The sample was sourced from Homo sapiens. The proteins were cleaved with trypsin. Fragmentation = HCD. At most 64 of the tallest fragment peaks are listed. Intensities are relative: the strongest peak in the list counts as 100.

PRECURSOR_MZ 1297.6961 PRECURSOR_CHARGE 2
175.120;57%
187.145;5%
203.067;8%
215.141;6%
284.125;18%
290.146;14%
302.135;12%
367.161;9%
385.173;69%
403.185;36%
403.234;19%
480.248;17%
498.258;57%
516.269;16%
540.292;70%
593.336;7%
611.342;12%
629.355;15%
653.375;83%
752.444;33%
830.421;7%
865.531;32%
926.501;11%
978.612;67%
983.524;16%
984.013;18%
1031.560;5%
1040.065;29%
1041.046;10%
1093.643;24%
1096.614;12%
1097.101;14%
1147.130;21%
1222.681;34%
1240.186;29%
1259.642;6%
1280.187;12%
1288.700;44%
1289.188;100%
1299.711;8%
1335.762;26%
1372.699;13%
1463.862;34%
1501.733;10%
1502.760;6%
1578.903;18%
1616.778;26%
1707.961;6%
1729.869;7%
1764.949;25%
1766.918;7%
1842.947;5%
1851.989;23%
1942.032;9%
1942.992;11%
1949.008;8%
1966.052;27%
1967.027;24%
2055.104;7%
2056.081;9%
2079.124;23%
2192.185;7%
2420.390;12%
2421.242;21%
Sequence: DSVTILNSGEDKIEDILVLHLDR [99%]
Modified residues: none
Mass error: +6.8 ppm
Intensity explained: 87%
Species: Homo sapiens
Neutral mass: 2593.378 Da
Fragment ions: 175.120 is y1 | 187.145 is internal TI-CO | 203.067 is b2 | 215.141 is internal TI | 284.125 is b3-H2O | 290.146 is y2 | 302.135 is b3 | 385.173 is b4-H2O | 403.185 is b4 | 403.234 is y3 | 498.258 is b5-H2O | 516.269 is b5 | 540.292 is y4 | 611.342 is b6-H2O | 629.355 is b6 | 653.375 is y5 | 752.444 is y6 | 830.421 is b8 | 865.531 is y7 | 926.501 is y16++ | 978.612 is y8 | 983.524 is y17++ | 1031.560 is y18-NH3++ | 1040.065 is y18++ | 1093.643 is y9 | 1096.614 is y19++ | 1147.130 is y20++ | 1222.681 is y10 | 1240.186 is y22++ | 1259.642 is b12 | 1288.700 is precursor-H2O++ | 1289.188 is precursor-NH3++ | 1335.762 is y11 | 1372.699 is b13 | 1463.862 is y12 | 1501.733 is b14 | 1578.903 is y13 | 1616.778 is b15 | 1707.961 is y14 | 1729.869 is b16 | 1764.949 is y15 | 1842.947 is b17 | 1851.989 is y16 | 1942.032 is b18 | 1949.008 is y17-NH3 | 1966.052 is y17 | 2055.104 is b19 | 2079.124 is y18 | 2192.185 is b20